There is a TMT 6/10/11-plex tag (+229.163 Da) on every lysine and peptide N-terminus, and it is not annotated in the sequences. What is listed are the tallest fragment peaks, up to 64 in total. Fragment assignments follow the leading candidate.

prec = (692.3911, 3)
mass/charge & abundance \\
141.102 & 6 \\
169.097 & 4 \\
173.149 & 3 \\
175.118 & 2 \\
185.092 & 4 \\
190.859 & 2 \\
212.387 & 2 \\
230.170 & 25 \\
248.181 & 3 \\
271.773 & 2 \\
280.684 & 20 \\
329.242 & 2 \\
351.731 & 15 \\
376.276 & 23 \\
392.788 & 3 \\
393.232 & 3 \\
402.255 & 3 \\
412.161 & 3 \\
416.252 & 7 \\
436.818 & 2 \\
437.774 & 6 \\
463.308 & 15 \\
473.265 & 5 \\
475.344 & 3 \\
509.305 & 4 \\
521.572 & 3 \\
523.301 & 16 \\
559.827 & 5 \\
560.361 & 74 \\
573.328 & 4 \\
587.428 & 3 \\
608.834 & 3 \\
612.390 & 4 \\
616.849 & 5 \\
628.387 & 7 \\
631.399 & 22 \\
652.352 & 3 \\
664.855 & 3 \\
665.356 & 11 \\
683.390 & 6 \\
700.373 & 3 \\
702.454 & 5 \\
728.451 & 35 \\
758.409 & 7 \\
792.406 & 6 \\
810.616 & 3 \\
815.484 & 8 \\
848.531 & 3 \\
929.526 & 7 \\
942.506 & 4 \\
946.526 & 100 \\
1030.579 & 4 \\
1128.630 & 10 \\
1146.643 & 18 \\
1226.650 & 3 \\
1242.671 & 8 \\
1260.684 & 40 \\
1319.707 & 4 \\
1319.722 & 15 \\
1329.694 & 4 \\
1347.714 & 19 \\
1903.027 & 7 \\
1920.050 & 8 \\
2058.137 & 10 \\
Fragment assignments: 376.276 = y1 +K, 463.308 = y2 +S, 560.361 = y3 +P, 280.684 = y3 2+, 631.399 = y4 +A, 728.451 = y5 +P, 815.484 = y6 +S, 929.526 = y7 +N, 1030.579 = y8 +T, 587.428 = b1 +K, 702.454 = b2 +D, 351.731 = b2 2+, 416.252 = b3 2+ +E, 946.526 = b4 +D, 523.301 = b5 2+ +V, 1146.643 = b6 +T, 1260.684 = b7 +N, 1347.714 = b8 +S, 758.409 = b10 2+ +PA, 1226.650 = y10-H2O, 1128.630 = b6-H2O, 1242.671 = b7-H2O, 1329.694 = b8-H2O, 665.356 = b8-H2O 2+, 1319.722 = a8, 141.102 = int. PA-CO, 169.097 = int. PA, 185.092 = int. SP, 230.170 = whole tag
Possible sequences:
  KDEDVTNSPAPSK [confident]
PTMs: only the fixed ones | Formula: C81[13C]12H154N19[15N]3O30 | Calculated monoisotopic mass: 2074.1515 Da | Matched intensity: 79% | Species: Canis lupus | Precursor neutral mass: 2074.151 Da | Stretches of unproven order: none

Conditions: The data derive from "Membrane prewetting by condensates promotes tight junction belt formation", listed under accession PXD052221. The sample material stems from Canis lupus familiaris. Conditions of this sample: strain: MDCK-II. The protease here was trypsin. Acquisition instrument: Orbitrap Fusion Lumos.